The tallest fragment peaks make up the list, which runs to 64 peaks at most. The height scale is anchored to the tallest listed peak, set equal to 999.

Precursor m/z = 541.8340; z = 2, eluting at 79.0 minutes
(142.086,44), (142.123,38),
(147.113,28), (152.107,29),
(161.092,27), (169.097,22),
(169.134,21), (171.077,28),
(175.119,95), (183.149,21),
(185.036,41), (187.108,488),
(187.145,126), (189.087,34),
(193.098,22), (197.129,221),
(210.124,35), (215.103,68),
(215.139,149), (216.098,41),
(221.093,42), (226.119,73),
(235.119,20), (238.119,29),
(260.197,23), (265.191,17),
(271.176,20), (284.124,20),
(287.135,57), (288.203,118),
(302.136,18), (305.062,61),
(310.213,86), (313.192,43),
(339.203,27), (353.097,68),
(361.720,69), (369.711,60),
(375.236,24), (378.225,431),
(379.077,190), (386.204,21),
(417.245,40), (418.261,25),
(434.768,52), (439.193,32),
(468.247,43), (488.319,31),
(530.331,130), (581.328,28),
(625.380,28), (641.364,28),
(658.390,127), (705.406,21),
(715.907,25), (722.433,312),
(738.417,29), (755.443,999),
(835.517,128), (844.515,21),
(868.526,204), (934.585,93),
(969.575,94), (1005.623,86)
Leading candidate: LTLPQLEIR
Confidence: confident, 99%
Precursor mass error: +3.6 ppm | Explained intensity: 56% | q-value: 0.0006 | Protein: Angiotensinogen (Agt, P11859) | Neutral mass: 1081.653 Da
Assigned peaks: 755.44 (y6), 378.23 (y6 2+), 197.13 (b2-H2O), 868.53 (y7), 215.14 (b2), 530.33 (y4), 658.39 (y5), 187.15 (a2), 288.20 (y2), 175.12 (y1), 969.58 (y8), 310.21 (b3-H2O), 226.12 (internal PQ), 369.71 (y6-NH3 2+), 434.77 (y7 2+), 468.25 (internal PQLE), 417.25 (y3), 738.42 (y6-NH3), 581.33 (internal PQLEI), 641.36 (y5-NH3), 339.20 (internal LPQ), 271.18 (y2-NH3)

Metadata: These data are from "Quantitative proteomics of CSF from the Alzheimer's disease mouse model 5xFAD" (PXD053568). Origin (species): Mus musculus. 5 µL CSF digested with LysC/trypsin in ammonium bicarbonate with deoxycholate, reduced and alkylated, STAGE-tip C18 desalting; EASY-nLC 1000, 120 min gradient, Q Exactive HF, DDA and DIA; label-free quantification. The protein sample was treated with trypsin for digestion. Note that the data were acquired on Q Exactive HF with HCD fragmentation.